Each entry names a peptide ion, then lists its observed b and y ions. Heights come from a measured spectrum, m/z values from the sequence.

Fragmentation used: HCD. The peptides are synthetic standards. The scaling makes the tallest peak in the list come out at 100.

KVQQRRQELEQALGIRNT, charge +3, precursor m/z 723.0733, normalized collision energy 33
527.299 100 b8²⁺
560.315 33 y5
648.363 100 b10²⁺
673.399 33 y6
712.392 67 b11²⁺
744.436 33 y7
747.910 67 b12²⁺
832.963 100 b14²⁺
872.495 33 y8
889.505 33 b15²⁺

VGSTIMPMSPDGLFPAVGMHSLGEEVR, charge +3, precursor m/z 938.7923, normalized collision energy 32
157.097 5 b2
175.119 7 y1
244.129 3 b3
274.187 14 y2
345.177 6 b4
403.230 5 y3
458.261 11 b5
463.738 2 y8²⁺
532.273 3 y4
557.769 3 y10²⁺
589.294 16 y5
607.303 2 y11²⁺
686.354 1 b7
691.348 24 y13²⁺
702.378 7 y6
764.882 14 y14²⁺
789.410 17 y7
817.395 7 b8
849.935 11 y16²⁺
907.449 2 y17²⁺
926.469 16 y8
955.975 32 y18²⁺
999.491 18 y19²⁺
1013.483 2 b20²⁺
1057.510 6 y9
1065.011 6 y20²⁺
1113.538 60 y21²⁺
1114.531 68 y10
1179.058 13 y22²⁺
1213.599 11 y11
1284.636 7 y12
1286.612 2 b13
1381.689 100 y13
1528.758 27 y14
1641.842 2 y15
1698.863 7 y16
1813.890 3 y17
1910.943 5 y18
1997.975 1 y19

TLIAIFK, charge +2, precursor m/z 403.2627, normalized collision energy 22
147.113 2 y1
215.139 41 b2
294.181 7 y2
296.197 3 y5²⁺
328.223 3 b3
352.739 3 y6²⁺
399.260 1 b4
407.265 4 y3
478.302 20 y4
591.386 100 y5
704.471 6 y6

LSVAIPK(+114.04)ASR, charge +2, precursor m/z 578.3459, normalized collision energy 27
175.119 2 y1
201.123 7 b2
262.151 1 y2
300.192 5 b3
336.693 11 y5²⁺
371.229 28 b4
393.235 4 y6²⁺
428.754 1 y7²⁺
478.288 4 y8²⁺
484.313 7 b5
521.804 4 y9²⁺
575.326 1 y4
672.379 100 y5
785.463 18 y6
856.500 25 y7
955.568 8 y8
1042.600 4 y9

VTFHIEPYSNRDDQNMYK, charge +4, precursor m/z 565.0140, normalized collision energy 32
147.113 41 y1
201.123 25 b2
310.176 26 y2
364.192 5 b6²⁺
412.719 4 b7²⁺
441.217 8 y3
485.251 16 b4
510.893 17 y12³⁺
555.260 7 y4
598.335 9 b5
635.778 51 y10²⁺
637.288 100 y15³⁺
683.318 10 y5
686.311 23 y16³⁺
717.309 25 y11²⁺
719.993 42 y17³⁺
727.377 19 b6
765.836 95 y12²⁺
798.345 3 y6
824.430 2 b7
830.357 51 y13²⁺
851.895 3 b14²⁺
886.899 55 y14²⁺
955.429 14 y15²⁺

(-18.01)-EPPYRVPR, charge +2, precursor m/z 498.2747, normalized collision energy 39
175.119 59 y1
209.092 100 b2
264.174 4 y4²⁺
272.172 54 y2
306.145 18 b3
313.158 5 b5²⁺
345.706 1 y5²⁺
371.240 30 y3
394.232 11 y6²⁺
442.759 2 y7²⁺
527.341 2 y4
625.309 39 b5
690.405 2 y5
724.378 14 b6
787.457 4 y6
821.430 4 b7

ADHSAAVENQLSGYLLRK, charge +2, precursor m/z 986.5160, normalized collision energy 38
147.113 3 y1
303.214 7 y2
324.130 100 b3
411.162 60 b4
416.298 8 y3
482.199 61 b5
529.382 13 y4
553.237 76 b6
652.305 22 b7
692.445 3 y5
749.467 14 y6
781.348 9 b8
824.954 2 y15²⁺
836.499 27 y7
949.583 31 y8
1077.641 18 y9
1191.684 36 y10
1320.727 50 y11
1419.795 36 y12
1490.833 29 y13
1561.870 22 y14
1648.902 19 y15

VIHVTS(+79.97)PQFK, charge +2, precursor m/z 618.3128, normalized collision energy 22
147.113 5 y1
213.160 4 b2
294.181 5 y2
350.219 22 b3
449.287 11 b4
512.237 100 y8²⁺
519.293 18 y4
550.335 3 b5
568.779 15 y9²⁺
686.291 4 y5
717.333 2 b6
787.339 16 y6
886.407 20 y7
942.444 4 b8
1023.466 11 y8
1089.513 4 b9

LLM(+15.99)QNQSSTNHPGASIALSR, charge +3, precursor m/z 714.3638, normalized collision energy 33
175.119 5 y1
227.175 15 b2
262.151 4 y2
374.211 11 b3
375.235 3 y3
436.253 18 y9²⁺
446.272 9 y4
502.269 1 b4
504.783 5 y10²⁺
559.356 4 y5
561.804 3 y11²⁺
612.328 6 y12²⁺
616.312 2 b5
646.388 9 y6
655.844 14 y13²⁺
699.360 26 y14²⁺
717.425 4 y7
763.390 12 y15²⁺
774.447 13 y8
820.411 29 y16²⁺
871.500 100 y9
884.440 16 y17²⁺
918.435 2 b8
957.958 12 y18²⁺
1008.559 9 y10
1014.500 1 y19²⁺
1122.601 3 y11
1223.649 2 y12
1310.681 2 y13
1397.713 3 y14